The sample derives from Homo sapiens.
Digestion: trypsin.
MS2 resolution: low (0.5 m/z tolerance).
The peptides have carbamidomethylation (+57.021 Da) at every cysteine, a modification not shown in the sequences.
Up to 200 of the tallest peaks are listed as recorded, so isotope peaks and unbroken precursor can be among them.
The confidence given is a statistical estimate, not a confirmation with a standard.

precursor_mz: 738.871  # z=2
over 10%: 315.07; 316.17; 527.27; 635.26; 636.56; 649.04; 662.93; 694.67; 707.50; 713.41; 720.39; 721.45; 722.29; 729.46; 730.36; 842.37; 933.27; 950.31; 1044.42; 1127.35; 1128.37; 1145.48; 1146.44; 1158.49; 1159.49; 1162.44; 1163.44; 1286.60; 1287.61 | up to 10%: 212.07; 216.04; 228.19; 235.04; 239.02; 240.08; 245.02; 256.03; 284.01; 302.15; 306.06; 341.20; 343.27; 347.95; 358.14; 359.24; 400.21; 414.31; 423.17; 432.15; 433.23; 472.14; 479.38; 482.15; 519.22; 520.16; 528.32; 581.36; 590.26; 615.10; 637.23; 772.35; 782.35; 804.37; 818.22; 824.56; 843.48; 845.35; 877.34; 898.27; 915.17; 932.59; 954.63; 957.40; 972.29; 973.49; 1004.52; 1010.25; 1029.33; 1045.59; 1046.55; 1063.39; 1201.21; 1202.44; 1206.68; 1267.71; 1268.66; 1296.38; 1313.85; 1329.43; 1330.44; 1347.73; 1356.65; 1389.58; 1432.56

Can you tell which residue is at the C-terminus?
It is lysine (K).

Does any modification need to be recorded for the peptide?
Yes. Modification entry: oxidation to kynurenine on W1.

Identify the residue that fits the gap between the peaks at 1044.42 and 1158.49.
The two peaks differ by 114.07; this matches asparagine (N), residue mass 114.04.

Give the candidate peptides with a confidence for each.
W[Trp->Kynurenin]KNSDEADLVPAK
How sure: 0.90

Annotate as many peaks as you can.
b2-NH3 = 302.15; y3 = 315.07; y4 = 414.31; b3 = 433.23; y9++ = 479.38; b4 = 520.16; y5 = 527.27; y5 13C = 528.32; b5 = 635.26; y7 = 713.41; p-H2O++ = 729.46; b7-NH3 = 818.22; y8 = 842.37; y8 13C = 843.48; b8-NH3 = 933.27; b8 = 950.31; y9 = 957.40; y10 = 1044.42; y10 13C = 1045.59; b9 = 1063.39; b10-NH3 = 1145.48; b10-NH3 13C = 1146.44; y11 = 1158.49; y11 13C = 1159.49; b10 = 1162.44; b10 13C = 1163.44; y12-H2O = 1268.66; y12 = 1286.60; y12 13C = 1287.61; b12 = 1330.44

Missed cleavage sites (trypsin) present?
1; cleavage was missed after K2.